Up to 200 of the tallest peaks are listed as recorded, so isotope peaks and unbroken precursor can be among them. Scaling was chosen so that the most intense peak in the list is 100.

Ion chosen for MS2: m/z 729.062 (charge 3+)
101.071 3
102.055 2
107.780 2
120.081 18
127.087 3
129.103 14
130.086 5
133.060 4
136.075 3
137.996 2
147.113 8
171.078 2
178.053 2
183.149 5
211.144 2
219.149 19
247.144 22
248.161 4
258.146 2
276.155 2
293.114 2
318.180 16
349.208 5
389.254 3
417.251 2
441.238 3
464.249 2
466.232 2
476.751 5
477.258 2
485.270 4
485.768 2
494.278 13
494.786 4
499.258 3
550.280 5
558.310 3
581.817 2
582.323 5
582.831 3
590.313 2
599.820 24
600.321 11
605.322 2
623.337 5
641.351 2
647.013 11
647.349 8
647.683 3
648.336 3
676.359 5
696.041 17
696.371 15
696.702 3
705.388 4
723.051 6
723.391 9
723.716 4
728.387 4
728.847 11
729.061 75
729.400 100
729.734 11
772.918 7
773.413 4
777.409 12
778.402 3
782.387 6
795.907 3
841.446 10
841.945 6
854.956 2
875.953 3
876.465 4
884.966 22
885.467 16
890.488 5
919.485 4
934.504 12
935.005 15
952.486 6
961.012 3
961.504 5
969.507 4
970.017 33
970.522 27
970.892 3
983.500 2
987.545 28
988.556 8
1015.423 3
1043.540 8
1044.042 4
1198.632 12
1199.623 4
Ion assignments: 147.113 = y1; 248.161 = y2; 349.208 = y3; 477.258 = y4; 605.322 = y5; 676.359 = y6; 777.409 = y7; 890.488 = y8; 987.545 = y9; 494.278 = y9^2; 772.918 = y14^2; 841.446 = y15^2; 884.966 = y16^2; 934.504 = y17^2; 970.017 = y18^2; 647.013 = y18^3; 1043.540 = y19^2; 696.041 = y19^3; 247.144 = b2; 318.180 = b3; 417.251 = b4; 641.351 = b6; 983.500 = b9; 1198.632 = b11; 599.820 = b11^2; 648.336 = b12^2; 854.956 = b16^2; 969.507 = b18^2; 129.103 = y1-H2O; 130.086 = y1-NH3; 485.270 = y9-H2O^2; 875.953 = y16-H2O^2; 876.465 = y16-NH3^2; 961.504 = y18-NH3^2; 623.337 = b6-H2O; 961.012 = b18-NH3^2; 219.149 = a2; 389.254 = a4; 723.051 = prec-H2O^3; 723.391 = prec-NH3^3; 729.061 = prec^3; 183.149 = internal-PL-CO; 211.144 = internal-PL; 258.146 = internal-AVS; 101.071 = immonium Q; 102.055 = immonium E; 120.081 = immonium F; 485.768 = y9-H2O^2 iso1; 600.321 = b11^2 iso1; 647.349 = y18^3 iso1; 647.683 = y18^3 iso2; 696.371 = y19^3 iso1; 696.702 = y19^3 iso2; 729.400 = prec^3 iso1; 729.734 = prec^3 iso2; 773.413 = y14^2 iso1; 841.945 = y15^2 iso1; 885.467 = y16^2 iso1; 935.005 = y17^2 iso1; 970.522 = y18^2 iso1; 988.556 = y9 iso1; 1044.042 = y19^2 iso1
Peptide call: VFAVSHGRESKPLTAQQTTK [99%]
Elemental formula: C95H157N29O30 | Cleavages seen: 16 of 19 | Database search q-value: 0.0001 | From protein: Fibronectin (FN1, P02751) | Residues: 977-996 | Organism: Homo sapiens | Stretches of unproven order: G7-E9, S10-K11

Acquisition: This one is from Homo sapiens. Protease for the digest: trypsin. The spectra were recorded with HCD fragmentation.